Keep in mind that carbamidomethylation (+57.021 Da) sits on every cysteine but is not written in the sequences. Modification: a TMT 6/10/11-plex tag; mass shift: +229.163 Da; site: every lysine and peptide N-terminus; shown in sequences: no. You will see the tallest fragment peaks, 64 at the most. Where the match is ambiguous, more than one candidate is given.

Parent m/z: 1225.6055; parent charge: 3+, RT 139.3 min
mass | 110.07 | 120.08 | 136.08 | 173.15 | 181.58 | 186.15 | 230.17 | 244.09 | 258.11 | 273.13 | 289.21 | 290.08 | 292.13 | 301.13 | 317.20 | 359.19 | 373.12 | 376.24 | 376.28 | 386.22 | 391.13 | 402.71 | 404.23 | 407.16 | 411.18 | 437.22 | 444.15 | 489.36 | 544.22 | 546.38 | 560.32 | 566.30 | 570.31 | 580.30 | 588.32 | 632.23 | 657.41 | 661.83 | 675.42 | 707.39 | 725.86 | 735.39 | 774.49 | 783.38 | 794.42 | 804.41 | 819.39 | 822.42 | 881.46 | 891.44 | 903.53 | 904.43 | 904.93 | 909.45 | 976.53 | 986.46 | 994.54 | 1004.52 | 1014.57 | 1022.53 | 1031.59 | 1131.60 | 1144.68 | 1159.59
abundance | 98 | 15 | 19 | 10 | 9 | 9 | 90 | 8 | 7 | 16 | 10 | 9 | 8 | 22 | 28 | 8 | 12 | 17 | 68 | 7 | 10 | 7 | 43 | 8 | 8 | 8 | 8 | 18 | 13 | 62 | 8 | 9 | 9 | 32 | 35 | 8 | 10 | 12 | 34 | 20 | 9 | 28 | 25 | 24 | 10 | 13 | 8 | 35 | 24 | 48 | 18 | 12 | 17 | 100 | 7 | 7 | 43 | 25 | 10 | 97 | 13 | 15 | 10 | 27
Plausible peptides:
* SSPSFSSLHYQDAGNYVCETALQEVEGLK, high, 99%
Elemental formula: C155[13C]8H250N38[15N]2O54S; Theoretical neutral mass: 3673.7976 Da; Explained intensity: 93%; Bond coverage: 20 of 28; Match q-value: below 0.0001; Protein match: CD166 antigen (Alcam, Q61490); Residues: 375-403; Taxon: Mus musculus; Stretches of unproven order: P3-S4, A13-N15, Y16-A21
Ions assigned: 110.07 immonium H; 120.08 immonium F; 136.08 immonium Y; 230.17 cleaved tag; 244.09 internal QD; 258.11 internal QE; 273.13 internal HY-CO; 289.21 a1; 290.08 internal CE; 292.13 internal YQ; 301.13 internal HY; 317.20 b1; 373.12 internal CET-H2O; 376.24 a2; 376.28 y1; 386.22 b2-H2O; 391.13 internal CET; 404.23 b2; 407.16 internal YQD; 489.36 y2; 544.22 internal HYQD; 546.38 y3; 560.32 a4; 570.31 b4-H2O; 580.30 b9(2+); 588.32 b4; 657.41 y4-H2O; 661.83 b10(2+); 675.42 y4; 707.39 a5; 725.86 b11(2+); 735.39 b5; 774.49 y5; 783.38 b12(2+); 794.42 a6; 804.41 b6-H2O; 822.42 b6; 881.46 a7; 891.44 b7-H2O; 903.53 y6; 904.43 b15(2+); 904.93 b15(2+)+i; 909.45 b7; 994.54 a8; 1004.52 b8-H2O; 1014.57 y7-NH3; 1022.53 b8; 1031.59 y7; 1131.60 a9; 1144.68 y8; 1159.59 b9

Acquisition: The sample was taken from Mus musculus. Recorded for this sample: strain: C57BL/6J background; material: hippocampus; time: postnatal day 20; extract: total proteome (phospho-enrichment flow-through), high-pH reversed-phase fraction; tmt mix: 5 control and 5 Ndr1/2 double knockout hippocampi; fraction: high-pH fraction 4. Digested with trypsin. MS2 spectra: HCD, acquired on Orbitrap Eclipse.